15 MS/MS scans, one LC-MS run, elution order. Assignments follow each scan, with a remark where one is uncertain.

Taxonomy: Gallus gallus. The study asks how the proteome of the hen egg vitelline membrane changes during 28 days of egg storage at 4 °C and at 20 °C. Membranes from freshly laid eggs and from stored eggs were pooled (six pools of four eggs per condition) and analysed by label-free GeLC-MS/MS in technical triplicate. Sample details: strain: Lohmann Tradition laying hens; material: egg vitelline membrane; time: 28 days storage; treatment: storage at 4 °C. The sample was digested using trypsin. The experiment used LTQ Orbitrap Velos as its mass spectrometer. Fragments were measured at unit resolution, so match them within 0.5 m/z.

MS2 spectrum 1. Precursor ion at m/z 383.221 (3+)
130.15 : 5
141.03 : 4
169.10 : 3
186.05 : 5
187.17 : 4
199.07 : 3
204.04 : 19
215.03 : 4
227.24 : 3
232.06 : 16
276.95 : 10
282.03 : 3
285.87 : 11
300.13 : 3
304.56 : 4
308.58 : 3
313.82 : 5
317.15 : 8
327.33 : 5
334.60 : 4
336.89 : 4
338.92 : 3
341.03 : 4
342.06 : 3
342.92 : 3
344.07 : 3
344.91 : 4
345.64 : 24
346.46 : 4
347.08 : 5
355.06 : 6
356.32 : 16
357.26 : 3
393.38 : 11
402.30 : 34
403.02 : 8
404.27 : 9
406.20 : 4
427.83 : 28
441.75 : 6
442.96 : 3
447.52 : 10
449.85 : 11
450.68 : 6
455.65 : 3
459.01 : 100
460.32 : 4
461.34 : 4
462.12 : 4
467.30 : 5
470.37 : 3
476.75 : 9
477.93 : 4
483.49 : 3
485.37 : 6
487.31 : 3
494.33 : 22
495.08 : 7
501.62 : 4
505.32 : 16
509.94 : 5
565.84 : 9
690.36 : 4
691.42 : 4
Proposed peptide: C(cam)AIIK(cam)TSLGK
Certainty: 75%
Not ruled out: something unlisted [25%]
Interpreted peaks:
404.27  y4+
505.32  y5+
690.36  y6+
345.64  y6++
402.30  y7++
459.01  y8++
494.33  y9++
232.06  b2+
393.38  y7-H2O++
449.85  y8-H2O++
204.04  y2+ or a2+

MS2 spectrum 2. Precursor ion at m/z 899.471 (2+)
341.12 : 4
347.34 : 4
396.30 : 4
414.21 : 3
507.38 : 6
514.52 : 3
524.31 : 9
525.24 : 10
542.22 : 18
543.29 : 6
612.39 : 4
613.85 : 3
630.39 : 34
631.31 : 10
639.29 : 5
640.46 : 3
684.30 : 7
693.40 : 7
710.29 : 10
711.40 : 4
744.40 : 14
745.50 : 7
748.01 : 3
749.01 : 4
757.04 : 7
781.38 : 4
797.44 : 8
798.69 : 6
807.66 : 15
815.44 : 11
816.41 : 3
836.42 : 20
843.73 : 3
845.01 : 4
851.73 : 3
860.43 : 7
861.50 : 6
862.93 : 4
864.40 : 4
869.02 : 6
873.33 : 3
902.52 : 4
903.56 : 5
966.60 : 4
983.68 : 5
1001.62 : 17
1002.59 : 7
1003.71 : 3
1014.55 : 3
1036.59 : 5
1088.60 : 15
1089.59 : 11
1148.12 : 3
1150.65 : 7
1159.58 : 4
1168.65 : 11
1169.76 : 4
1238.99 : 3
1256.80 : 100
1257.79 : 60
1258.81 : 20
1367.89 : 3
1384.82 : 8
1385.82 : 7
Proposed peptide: ALTQQPASVSANPGETVK
Certainty: 99%
Interpreted peaks:
347.34  y3+
630.39  y6+
744.40  y7+
815.44  y8+
902.52  y9+
1001.62  y10+
1088.60  y11+
1159.58  y12+
1256.80  y13+
1384.82  y14+
757.04  y15++
807.66  y16++
414.21  b4+
542.22  b5+
639.29  b6+
710.29  b7+
1168.65  b12+
612.39  y6-H2O+
396.30  b4-H2O+
524.31  b5-H2O+
525.24  b5-NH3+
693.40  b7-NH3+
966.60  b10-NH3+
1036.59  b11-H2O+
1150.65  b12-H2O+
543.29  b5+ iso1
631.31  y6+ iso1
640.46  b6+ iso1
711.40  b7+ iso1
745.50  y7+ iso1
816.41  y8+ iso1
1002.59  y10+ iso1
1089.59  y11+ iso1
1169.76  b12+ iso1
1257.79  y13+ iso1
1385.82  y14+ iso1

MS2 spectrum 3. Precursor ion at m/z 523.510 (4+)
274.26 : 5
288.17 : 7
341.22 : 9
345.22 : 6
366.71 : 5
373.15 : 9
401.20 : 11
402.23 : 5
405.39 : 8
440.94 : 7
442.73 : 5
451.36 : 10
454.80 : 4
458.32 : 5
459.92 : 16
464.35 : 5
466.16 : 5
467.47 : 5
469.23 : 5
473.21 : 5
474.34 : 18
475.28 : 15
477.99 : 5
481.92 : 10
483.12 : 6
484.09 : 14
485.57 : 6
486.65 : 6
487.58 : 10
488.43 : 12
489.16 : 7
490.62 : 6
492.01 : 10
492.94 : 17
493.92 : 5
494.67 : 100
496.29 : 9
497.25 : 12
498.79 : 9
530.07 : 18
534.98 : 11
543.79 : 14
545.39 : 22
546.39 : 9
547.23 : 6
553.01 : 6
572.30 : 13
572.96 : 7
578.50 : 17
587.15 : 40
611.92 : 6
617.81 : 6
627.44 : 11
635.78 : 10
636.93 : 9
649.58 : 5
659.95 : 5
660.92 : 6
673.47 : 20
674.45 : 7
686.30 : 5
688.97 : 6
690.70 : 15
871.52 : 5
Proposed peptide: KIVSDGNGM(ox)NAWVAWRN(deam)R
Certainty: 20%
Not ruled out: KIVSDGN(deam)GM(ox)NAWVAWRNR [15%]; KIVSDGNGM(ox)N(deam)AWVAWRNR [10%]; something unlisted [55%]
Interpreted peaks, assuming the first:
494.67  y7++
587.15  y9++
660.92  y10++
341.22  b3+
459.92  b9++
572.30  a6+

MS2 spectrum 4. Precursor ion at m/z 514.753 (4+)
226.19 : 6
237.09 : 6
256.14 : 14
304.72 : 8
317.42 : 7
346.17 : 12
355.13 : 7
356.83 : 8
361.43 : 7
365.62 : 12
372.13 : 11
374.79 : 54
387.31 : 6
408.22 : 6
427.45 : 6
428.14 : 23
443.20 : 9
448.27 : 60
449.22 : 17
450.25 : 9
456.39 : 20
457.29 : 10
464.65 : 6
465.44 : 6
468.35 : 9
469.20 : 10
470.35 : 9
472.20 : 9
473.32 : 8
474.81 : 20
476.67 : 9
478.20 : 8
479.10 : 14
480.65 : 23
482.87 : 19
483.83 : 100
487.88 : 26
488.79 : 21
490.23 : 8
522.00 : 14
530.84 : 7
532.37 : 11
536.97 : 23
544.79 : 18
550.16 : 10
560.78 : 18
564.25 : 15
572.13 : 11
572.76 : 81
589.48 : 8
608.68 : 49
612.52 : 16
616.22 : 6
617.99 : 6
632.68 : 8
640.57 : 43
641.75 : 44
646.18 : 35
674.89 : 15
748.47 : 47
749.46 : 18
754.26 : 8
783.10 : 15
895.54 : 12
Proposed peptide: (cam)-SKVC(cam)PKPFAAFGTC(cam)SWR
Certainty: 65%
Not ruled out: SK(cam)VC(cam)PKPFAAFGTC(cam)SWR [10%]; something unlisted [25%]
Interpreted peaks, assuming the first:
448.27  y3+
304.72  y4++
372.13  b3+
532.37  b4+
536.97  b9++
572.76  b10++
646.18  b11++
256.14  b2-NH3+
483.83  b13+++ or y8-H2O++
449.22  y3+ iso1

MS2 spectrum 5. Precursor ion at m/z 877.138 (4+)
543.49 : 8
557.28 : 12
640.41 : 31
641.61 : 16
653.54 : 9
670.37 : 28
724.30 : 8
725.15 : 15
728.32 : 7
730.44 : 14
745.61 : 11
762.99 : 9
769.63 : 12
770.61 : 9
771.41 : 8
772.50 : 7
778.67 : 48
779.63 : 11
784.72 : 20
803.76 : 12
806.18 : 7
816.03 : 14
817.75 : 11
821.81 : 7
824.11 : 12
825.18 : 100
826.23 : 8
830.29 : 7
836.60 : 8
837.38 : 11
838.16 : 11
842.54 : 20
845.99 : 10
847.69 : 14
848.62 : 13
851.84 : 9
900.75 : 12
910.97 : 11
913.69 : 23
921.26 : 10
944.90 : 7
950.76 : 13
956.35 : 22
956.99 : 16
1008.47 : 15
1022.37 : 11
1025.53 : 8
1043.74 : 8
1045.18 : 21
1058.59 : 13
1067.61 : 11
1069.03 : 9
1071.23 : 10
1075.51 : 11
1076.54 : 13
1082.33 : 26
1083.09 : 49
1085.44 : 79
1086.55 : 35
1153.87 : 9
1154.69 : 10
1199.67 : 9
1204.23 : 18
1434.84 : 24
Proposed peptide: ARNTWVPVEGSRDVC(cam)NC(pam)C(cam)ETGNC(cam)EPPALSR
Certainty: 30%
Not ruled out: something unlisted [70%]
Interpreted peaks:
543.49  y5+
640.41  y6+
728.32  b6+
825.18  b7+
784.72  b14++
1008.47  b17++
821.81  b21+++
956.35  b24+++
1025.53  y9-H2O+ or a9+
641.61  y6+ iso1
826.23  b7+ iso1

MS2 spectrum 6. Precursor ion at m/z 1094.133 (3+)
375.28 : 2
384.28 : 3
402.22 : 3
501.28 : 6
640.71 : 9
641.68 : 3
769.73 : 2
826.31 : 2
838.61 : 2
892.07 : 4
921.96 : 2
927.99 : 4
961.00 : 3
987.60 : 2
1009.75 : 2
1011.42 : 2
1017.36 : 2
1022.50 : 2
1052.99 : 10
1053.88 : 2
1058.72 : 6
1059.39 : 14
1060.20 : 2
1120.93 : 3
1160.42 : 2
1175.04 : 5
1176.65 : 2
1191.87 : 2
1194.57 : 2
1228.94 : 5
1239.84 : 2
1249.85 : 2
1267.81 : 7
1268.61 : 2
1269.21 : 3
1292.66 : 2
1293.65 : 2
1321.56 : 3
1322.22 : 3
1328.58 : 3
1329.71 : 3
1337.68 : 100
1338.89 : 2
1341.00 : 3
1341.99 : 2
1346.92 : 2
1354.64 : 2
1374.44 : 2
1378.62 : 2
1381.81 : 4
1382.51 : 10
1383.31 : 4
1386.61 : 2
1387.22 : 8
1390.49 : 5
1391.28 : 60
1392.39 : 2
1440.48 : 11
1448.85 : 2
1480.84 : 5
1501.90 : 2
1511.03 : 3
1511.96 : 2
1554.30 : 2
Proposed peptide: none found

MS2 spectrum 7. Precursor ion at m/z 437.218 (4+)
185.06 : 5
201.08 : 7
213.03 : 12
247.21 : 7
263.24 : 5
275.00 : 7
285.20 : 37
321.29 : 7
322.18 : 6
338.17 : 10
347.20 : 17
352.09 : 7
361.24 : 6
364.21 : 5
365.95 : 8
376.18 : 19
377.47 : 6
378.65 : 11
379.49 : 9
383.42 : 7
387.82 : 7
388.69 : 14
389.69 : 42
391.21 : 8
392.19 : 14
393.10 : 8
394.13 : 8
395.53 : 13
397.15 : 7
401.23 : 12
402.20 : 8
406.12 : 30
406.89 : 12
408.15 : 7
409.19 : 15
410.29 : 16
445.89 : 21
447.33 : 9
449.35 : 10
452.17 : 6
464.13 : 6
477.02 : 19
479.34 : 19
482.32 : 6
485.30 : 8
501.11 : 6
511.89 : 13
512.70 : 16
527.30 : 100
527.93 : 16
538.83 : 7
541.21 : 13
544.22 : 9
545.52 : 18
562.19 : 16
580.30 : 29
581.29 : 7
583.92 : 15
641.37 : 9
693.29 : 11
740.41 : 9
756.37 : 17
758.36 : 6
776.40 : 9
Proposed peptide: EYTSVITVPN(deam)GGHWGK
Certainty: 90%
Interpreted peaks:
527.30  y4+
641.37  y6+
756.37  y7+
285.20  y8+++
477.02  y9++
583.92  y11++
389.69  y11+++
394.13  b3+
580.30  b5+
693.29  b6+
447.33  b8++
376.18  b3-H2O+
562.19  b5-H2O+
776.40  b7-H2O+
581.29  b5+ iso1

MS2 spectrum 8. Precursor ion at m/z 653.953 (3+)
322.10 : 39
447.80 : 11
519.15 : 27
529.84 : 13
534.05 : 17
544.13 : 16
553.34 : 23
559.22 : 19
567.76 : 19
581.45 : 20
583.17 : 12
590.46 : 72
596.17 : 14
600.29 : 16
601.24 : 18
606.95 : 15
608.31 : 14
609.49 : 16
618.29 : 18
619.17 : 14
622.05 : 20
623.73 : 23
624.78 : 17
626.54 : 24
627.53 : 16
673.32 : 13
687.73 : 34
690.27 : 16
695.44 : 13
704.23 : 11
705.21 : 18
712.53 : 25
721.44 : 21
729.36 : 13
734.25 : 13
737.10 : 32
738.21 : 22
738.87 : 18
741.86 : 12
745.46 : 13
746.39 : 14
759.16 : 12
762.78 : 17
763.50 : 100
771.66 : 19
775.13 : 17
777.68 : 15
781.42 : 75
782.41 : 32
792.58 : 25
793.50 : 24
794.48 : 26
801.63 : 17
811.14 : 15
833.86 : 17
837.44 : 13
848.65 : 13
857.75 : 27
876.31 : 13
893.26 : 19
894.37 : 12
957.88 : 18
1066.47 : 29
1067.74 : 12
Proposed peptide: TSGLC(cam)GNFN(deam)NIQTDDFR
Certainty: 65%
Not ruled out: TSGLC(cam)GNFNN(deam)IQTDDFR [25%]
Interpreted peaks, assuming the first:
322.10  y2+
781.42  y6+
721.44  y12++
801.63  y13++
519.15  b5+
690.27  b7+
837.44  b8+
1066.47  b10+
590.46  b11++
893.26  b16++
782.41  y6+ iso1

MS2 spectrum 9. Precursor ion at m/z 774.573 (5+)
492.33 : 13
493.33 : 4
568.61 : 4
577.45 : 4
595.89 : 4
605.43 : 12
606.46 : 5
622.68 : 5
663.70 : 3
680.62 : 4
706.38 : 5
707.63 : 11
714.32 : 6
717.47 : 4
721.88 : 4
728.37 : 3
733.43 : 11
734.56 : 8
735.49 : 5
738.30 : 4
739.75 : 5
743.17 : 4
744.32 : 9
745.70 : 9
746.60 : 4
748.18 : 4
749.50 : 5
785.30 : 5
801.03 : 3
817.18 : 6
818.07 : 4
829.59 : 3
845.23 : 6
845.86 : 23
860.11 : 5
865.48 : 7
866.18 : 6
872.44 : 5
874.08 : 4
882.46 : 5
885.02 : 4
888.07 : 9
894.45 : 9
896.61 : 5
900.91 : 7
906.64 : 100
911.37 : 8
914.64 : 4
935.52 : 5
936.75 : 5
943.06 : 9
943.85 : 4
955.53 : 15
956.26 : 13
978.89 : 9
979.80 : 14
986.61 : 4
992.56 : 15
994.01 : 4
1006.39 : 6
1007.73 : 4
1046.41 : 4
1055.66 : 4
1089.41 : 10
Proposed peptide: AFKDEDTQAM(ox)PFRVTEQESKPVQM(diox)MYQIGLFR
Certainty: 40%
Not ruled out: AFKDEDTQAM(ox)PFRVTEQESKPVQMM(diox)YQIGLFR [40%]; AFKDEDTQAMP(ox)FRVTEQESKPVQM(diox)MYQIGLFR [5%]; something unlisted [15%]
Interpreted peaks, assuming the first:
492.33  y4+
605.43  y5+
733.43  y6+
896.61  y7+
955.53  y23+++
978.89  y24+++
706.38  b6+
935.52  b8+
493.33  y4+ iso1
606.46  y5+ iso1

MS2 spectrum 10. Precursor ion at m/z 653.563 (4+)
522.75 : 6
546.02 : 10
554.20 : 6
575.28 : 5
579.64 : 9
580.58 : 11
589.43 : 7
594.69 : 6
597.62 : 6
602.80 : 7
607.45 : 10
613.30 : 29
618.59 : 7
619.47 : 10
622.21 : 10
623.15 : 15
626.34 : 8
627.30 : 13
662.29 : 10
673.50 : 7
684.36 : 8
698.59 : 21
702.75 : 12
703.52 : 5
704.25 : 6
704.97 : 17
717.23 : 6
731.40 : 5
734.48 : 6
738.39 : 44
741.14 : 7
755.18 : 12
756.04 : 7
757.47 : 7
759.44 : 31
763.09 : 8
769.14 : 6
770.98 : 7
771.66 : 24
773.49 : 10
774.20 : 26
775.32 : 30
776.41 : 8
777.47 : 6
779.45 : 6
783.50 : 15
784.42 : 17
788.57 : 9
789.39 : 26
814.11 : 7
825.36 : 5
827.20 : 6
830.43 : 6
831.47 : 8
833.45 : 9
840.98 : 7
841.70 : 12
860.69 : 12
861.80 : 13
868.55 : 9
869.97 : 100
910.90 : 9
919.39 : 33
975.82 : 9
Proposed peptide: C(cam)SDEAVLVGDGLSW(diox)GRFGPWSKR
Certainty: 20%
Not ruled out: C(cam)SDEAVLVGDGLSWGRFGPW(diox)SKR [15%]; something unlisted [65%]
Interpreted peaks, assuming the first:
673.50  y5+
698.59  y11++
755.18  y12++
783.50  y13++
840.98  y14++
919.39  y16++
975.82  y17++
662.29  b6+
775.32  b7+
776.41  b7+ iso1

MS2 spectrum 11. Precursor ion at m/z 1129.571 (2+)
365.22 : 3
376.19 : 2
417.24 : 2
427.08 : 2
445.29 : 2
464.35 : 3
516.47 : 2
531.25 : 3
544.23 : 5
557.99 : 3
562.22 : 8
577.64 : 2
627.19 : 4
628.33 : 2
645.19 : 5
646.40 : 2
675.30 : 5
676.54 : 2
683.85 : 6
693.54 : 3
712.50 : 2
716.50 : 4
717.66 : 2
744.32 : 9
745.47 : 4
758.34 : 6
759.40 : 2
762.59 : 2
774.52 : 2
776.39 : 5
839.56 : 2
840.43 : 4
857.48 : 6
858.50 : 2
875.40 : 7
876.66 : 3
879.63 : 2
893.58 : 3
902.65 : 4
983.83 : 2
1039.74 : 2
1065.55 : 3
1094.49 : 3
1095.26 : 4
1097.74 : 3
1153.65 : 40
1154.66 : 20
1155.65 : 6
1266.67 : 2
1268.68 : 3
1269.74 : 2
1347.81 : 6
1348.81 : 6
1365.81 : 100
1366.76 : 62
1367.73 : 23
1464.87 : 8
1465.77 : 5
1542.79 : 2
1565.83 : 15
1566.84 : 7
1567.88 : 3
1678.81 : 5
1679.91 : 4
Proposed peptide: EYTSVITVPN(deam)GGHWGKWGIR
Certainty: 90%
Interpreted peaks:
531.25  y4+
716.50  y6+
902.65  y7+
1039.74  y8+
1153.65  y10+
1268.68  y11+
1365.81  y12+
1464.87  y13+
1565.83  y14+
1678.81  y15+
693.54  b6+
893.58  b8+
1542.79  b14+
1347.81  y12-H2O+
376.19  b3-H2O+
562.22  b5-H2O+
776.39  b7-H2O+
875.40  b8-H2O+
717.66  y6+ iso1
1154.66  y10+ iso1
1269.74  y11+ iso1
1366.76  y12+ iso1
1465.77  y13+ iso1
1566.84  y14+ iso1
1679.91  y15+ iso1

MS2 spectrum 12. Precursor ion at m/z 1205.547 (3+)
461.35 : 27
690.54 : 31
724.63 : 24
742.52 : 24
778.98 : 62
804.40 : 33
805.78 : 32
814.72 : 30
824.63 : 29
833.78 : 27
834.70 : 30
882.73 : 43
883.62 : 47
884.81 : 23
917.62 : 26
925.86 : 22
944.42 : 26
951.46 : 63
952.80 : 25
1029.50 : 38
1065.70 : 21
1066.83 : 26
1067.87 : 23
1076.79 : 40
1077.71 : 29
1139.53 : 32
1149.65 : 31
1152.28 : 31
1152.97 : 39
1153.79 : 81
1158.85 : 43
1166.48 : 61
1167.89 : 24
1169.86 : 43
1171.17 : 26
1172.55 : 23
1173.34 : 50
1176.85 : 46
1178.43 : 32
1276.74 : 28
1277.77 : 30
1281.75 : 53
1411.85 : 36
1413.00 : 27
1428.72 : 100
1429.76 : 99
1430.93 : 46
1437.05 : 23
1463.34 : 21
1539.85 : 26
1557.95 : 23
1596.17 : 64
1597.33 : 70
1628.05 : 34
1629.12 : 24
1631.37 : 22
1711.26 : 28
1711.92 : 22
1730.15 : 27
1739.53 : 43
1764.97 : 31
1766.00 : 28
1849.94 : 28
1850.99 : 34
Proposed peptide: unassigned

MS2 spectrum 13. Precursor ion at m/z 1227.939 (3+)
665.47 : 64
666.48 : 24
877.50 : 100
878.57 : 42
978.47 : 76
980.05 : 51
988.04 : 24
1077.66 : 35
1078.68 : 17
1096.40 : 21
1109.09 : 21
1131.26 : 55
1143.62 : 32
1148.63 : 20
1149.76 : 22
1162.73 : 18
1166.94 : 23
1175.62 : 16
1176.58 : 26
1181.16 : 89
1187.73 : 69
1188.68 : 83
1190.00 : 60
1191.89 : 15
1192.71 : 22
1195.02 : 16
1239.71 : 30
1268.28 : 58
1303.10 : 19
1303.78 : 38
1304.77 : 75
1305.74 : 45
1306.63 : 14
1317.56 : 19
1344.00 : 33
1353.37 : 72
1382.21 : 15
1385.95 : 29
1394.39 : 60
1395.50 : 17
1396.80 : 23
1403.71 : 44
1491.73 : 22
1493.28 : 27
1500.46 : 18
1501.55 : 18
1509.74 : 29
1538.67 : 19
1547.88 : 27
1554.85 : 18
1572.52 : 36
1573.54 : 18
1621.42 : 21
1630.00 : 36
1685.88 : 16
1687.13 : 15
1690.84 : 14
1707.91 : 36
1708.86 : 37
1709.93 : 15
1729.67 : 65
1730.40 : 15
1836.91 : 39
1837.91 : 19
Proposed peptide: HSSLNAAH(ox)NTVTFAAGLHEC(cam)GSVVQVTPDTLIYR
Certainty: 35%
Not ruled out: H(ox)SSLNAAHNTVTFAAGLHEC(cam)GSVVQVTPDTLIYR [30%]; something unlisted [35%]
Interpreted peaks, assuming the first:
665.47  y5+
877.50  y7+
978.47  y8+
1077.66  y9+
1304.77  y11+
1547.88  y14+
1707.91  y15+
1836.91  y16+
1143.62  y21++
1317.56  y24++
1501.55  y27++
1572.52  y29++
1685.88  y31++
1729.67  y32++
1148.63  b11+
1396.80  b13+
1538.67  b15+
1096.40  b21++
1190.00  b23++
1303.10  b25++
1188.68  y10-NH3+
1131.26  b22-H2O++
1394.39  b27-H2O++
1500.46  b29-H2O++
1690.84  y15-NH3+ or b17-H2O+
666.48  y5+ iso1
878.57  y7+ iso1
1078.68  y9+ iso1
1305.74  y11+ iso1
1837.91  y16+ iso1

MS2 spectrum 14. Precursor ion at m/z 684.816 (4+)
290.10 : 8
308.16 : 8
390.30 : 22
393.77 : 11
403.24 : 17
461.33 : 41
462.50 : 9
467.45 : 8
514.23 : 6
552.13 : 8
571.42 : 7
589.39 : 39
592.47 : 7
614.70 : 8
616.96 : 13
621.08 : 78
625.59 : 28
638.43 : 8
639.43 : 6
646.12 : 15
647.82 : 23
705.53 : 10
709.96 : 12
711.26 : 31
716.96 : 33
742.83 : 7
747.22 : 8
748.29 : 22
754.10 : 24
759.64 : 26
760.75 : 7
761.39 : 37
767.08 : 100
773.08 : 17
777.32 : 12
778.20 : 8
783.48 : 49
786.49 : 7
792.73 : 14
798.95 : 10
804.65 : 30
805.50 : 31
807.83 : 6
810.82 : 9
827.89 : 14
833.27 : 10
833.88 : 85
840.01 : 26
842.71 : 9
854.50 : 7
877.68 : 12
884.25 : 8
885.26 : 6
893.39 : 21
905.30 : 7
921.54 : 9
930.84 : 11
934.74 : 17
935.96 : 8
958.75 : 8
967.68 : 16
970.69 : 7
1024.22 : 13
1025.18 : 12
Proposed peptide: GYSLGNWVC(cam)AAKFESN(deam)FNTQATNR
Certainty: 60%
Not ruled out: GYSLGNWVC(cam)AAKFESNFN(deam)TQATNR [15%]; something unlisted [25%]
Interpreted peaks, assuming the first:
390.30  y3+
461.33  y4+
589.39  y5+
804.65  y7+
930.84  y16++
621.08  y16+++
754.10  y19+++
773.08  y20+++
308.16  b3+
592.47  b6+
877.68  b8+
792.73  b14++
893.39  b16++
1024.22  b18++
571.42  y5-H2O+
786.49  y7-H2O+
290.10  b3-H2O+
761.39  b7-NH3+
783.48  b14-H2O++
462.50  y4+ iso1

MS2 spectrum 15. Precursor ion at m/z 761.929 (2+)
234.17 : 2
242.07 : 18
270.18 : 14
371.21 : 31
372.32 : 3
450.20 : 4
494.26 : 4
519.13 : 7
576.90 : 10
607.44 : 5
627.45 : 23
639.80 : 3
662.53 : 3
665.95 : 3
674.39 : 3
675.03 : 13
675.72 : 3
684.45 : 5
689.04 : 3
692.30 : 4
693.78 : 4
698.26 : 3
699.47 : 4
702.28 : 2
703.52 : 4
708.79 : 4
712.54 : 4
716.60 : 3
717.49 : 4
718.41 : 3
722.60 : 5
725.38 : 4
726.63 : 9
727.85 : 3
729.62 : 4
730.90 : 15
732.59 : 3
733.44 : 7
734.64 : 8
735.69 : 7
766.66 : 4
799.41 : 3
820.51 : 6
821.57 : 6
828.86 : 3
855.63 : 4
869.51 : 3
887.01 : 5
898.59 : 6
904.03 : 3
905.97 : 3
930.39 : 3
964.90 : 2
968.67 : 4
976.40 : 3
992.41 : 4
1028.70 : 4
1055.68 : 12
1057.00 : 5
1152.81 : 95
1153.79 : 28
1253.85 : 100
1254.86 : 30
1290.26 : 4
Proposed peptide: (cam)-VITPSFVDIFISK
Certainty: 60%
Not ruled out: something unlisted [40%]
Interpreted peaks:
234.17  y2+
494.26  y4+
607.44  y5+
722.60  y6+
821.57  y7+
968.67  y8+
1055.68  y9+
1152.81  y10+
576.90  y10++
1253.85  y11+
627.45  y11++
270.18  b2+
371.21  b3+
675.03  y12-H2O++
684.45  b6-H2O+
898.59  b8-H2O+
242.07  a2+
372.32  b3+ iso1
1153.79  y10+ iso1
1254.86  y11+ iso1